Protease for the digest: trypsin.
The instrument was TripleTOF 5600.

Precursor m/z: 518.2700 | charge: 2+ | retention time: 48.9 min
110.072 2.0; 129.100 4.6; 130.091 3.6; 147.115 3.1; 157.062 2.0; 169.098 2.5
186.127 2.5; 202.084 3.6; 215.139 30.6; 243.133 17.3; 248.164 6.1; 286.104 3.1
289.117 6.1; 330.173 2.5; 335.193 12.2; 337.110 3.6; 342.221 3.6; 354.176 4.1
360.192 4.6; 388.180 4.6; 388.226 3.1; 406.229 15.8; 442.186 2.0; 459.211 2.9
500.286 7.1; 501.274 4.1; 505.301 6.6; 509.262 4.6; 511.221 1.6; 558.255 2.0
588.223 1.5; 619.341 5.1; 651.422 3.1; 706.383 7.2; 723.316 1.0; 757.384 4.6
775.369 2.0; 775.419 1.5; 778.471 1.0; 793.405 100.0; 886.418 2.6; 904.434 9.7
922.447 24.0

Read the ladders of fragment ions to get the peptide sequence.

At charge 2+, a precursor m/z of 518.2700 gives a neutral mass of 1034.525 Da.

y series read C-terminus first; origin at water plus a proton (19.018):
y1 147.115: +128.097 = K
y2 248.164: +101.049 = T
y3 335.193: +87.029 = S
y4 406.229: +71.036 = A
y5 505.301: +99.072 = V
y6 619.341: +114.040 = N
y7 706.383: +87.042 = S
y8 793.405: +87.022 = S
y9 922.447: +129.042 = E
Difference between MH+ and the last y ion: 113.09 = L/I

The matched peptide is LESSNVASTK, calculated mass 1034.524 Da. The ladders do not distinguish L from I.

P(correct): 99%
Marked peaks:
y8 793.405
a2 215.139
y9 922.447
b2 243.133
y4 406.229
y3 335.193
y9-H2O 904.434
y7 706.383
y5 505.301
y2 248.164
int. SSN 289.117
y6 619.341
int. SSNV 388.180
prec-H2O²⁺ 509.262
int. SN 202.084
y4-H2O 388.226
y1 147.115